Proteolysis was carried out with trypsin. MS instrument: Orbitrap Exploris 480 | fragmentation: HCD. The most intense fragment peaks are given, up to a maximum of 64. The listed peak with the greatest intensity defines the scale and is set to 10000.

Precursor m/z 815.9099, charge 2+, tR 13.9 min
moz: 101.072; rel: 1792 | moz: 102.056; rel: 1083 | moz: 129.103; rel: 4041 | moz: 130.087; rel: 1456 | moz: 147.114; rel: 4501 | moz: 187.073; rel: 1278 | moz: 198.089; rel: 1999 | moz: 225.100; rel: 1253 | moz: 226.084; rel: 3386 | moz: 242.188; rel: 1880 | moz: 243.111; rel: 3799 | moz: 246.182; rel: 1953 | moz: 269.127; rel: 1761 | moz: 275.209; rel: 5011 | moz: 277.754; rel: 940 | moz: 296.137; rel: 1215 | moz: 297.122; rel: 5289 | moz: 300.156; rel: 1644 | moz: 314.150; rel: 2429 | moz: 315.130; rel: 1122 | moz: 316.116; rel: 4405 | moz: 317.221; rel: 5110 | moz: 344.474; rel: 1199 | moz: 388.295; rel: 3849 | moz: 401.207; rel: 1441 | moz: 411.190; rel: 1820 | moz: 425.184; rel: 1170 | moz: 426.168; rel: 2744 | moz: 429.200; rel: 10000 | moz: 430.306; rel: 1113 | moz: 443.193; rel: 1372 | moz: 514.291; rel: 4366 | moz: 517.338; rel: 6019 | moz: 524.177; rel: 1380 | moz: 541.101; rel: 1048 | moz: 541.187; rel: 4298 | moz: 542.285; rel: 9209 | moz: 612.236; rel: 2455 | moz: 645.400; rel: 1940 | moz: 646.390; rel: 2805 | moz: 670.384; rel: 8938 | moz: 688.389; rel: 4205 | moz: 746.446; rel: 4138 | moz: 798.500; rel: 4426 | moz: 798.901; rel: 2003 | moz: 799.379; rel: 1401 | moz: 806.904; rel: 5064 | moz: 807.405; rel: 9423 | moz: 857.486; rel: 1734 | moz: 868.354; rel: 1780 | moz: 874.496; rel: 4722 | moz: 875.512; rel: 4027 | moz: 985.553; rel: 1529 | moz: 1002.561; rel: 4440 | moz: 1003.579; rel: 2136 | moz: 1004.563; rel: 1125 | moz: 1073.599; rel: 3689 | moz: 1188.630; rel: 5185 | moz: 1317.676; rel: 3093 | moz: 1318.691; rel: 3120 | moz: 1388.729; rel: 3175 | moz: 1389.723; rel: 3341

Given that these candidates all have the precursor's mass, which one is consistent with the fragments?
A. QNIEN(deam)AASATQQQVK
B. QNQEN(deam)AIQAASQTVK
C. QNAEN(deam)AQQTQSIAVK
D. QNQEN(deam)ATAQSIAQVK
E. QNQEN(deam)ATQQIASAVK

It's C: QNAEN(deam)AQQTQSIAVK. Matched b and y ions by option: 4 for A, 4 for B, 16 for C, 5 for D and 5 for E.

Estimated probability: 0.99
Explained peaks:
a1 101.072
imm(E) 102.056
y1-H2O 129.103
y1-NH3 130.087
y1 147.114
N(deam)A internal 187.073
b2-H2O 225.100
b2-NH3 226.084
b2 243.111
y2 246.182
b3-H2O 296.137
b3-NH3 297.122
b3 314.150
NAE internal 315.130
AEN(deam) internal 316.116
y3 317.221
b4-H2O 425.184
b4-NH3 426.168
y4 430.306
b4 443.193
y5 517.338
b5-NH3 541.187
b6-NH3 612.236
y6 645.400
y7 746.446
prec-H2O^2 806.904
prec-NH3^2 807.405
y8-NH3 857.486
b8-NH3 868.354
y8 874.496
y9-NH3 985.553
y9 1002.561
y10 1073.599
y11 1188.630
y12 1317.676
y12+i 1318.691
y13 1388.729
y13+i 1389.723